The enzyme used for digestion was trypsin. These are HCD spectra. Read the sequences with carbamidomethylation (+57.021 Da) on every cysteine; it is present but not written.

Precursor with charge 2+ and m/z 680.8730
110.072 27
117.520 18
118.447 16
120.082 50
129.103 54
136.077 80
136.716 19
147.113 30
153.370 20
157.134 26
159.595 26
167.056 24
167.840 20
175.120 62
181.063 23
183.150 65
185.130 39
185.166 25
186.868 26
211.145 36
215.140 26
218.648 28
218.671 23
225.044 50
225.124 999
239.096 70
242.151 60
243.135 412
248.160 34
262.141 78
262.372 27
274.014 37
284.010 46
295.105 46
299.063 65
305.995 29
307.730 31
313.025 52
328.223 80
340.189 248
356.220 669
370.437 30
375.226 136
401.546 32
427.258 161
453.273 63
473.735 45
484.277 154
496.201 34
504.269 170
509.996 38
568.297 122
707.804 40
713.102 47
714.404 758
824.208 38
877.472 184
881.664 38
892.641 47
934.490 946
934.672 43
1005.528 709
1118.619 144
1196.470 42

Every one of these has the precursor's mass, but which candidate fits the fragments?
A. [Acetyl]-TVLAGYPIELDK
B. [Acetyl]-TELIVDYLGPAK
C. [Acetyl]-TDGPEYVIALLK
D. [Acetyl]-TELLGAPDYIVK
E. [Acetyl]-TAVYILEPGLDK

Choice A ([Acetyl]-TVLAGYPIELDK).

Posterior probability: 99%
Marked peaks: 147.113 (y1) | 262.141 (y2) | 375.226 (y3) | 504.269 (y4) | 714.404 (y6) | 877.472 (y7) | 934.490 (y8) | 1005.528 (y9) | 1118.619 (y10) | 243.135 (b2) | 356.220 (b3) | 427.258 (b4) | 484.277 (b5) | 129.103 (y1-H2O) | 225.124 (b2-H2O) | 215.140 (a2) | 328.223 (a3) | 157.134 (internal-LA-CO) | 183.150 (internal-PI-CO) | 185.130 (internal-LA) | 211.145 (internal-PI) | 242.151 (internal-LAG) | 340.189 (internal-PIE) | 453.273 (internal-PIEL) | 568.297 (internal-PIELD) | 136.077 (Imm-Y)